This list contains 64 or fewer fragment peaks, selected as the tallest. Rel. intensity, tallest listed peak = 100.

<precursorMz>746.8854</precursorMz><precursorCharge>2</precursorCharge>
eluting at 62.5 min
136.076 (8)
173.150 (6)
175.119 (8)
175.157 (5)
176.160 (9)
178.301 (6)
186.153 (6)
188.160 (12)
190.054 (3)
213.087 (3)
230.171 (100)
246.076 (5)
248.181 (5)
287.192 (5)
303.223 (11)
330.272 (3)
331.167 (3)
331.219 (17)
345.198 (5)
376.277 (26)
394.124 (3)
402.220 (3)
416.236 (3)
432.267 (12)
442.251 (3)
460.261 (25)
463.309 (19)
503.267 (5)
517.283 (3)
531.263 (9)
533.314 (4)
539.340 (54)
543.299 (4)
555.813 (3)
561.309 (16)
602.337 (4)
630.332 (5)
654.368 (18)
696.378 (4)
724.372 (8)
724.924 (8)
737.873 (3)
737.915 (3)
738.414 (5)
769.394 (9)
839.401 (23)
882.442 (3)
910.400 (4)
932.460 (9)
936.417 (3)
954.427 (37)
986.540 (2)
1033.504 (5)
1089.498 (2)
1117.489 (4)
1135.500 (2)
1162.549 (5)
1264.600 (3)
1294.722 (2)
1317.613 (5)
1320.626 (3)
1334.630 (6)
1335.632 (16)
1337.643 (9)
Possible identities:
  (tmt)-TETYDDYK(tmt)	99%
Modified residues: a TMT 6/10/11-plex tag on the N-terminus and a TMT 6/10/11-plex tag on K8 | Mass error: +4.3 ppm | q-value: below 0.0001 | Protein: Microtubule-associated protein 2 (Map2, P20357) | Residues: 1371-1378 | Taxon: Mus musculus | Neutral mass: 1491.756 Da | Order taken from the database: none
Peak annotations: y1 (376.277) | y2 (539.340) | y3 (654.368) | y4 (769.394) | y5 (932.460) | y6 (1033.504) | y7 (1162.549) | b1 (331.219) | b2 (460.261) | b3 (561.309) | b4 (724.372) | b5 (839.401) | b6 (954.427) | b7 (1117.489) | b2-H2O (442.251) | b3-H2O (543.299) | b6-H2O (936.417) | a1 (303.223) | a2 (432.267) | a3 (533.314) | a4 (696.378) | a7 (1089.498) | parent-H2O++ (737.873) | int YDD (394.124) | Imm-Y (136.076) | whole tag (230.171)

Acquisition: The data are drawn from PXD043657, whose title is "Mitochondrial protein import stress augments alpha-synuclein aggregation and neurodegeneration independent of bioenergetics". Organism: Mus musculus. Experimental condition: material: spinal cord, Triton X-100 insoluble fraction; extract: 0.5% Triton X-100 insoluble fraction. Protein cleavage by trypsin. Recorded on Orbitrap Fusion Lumos.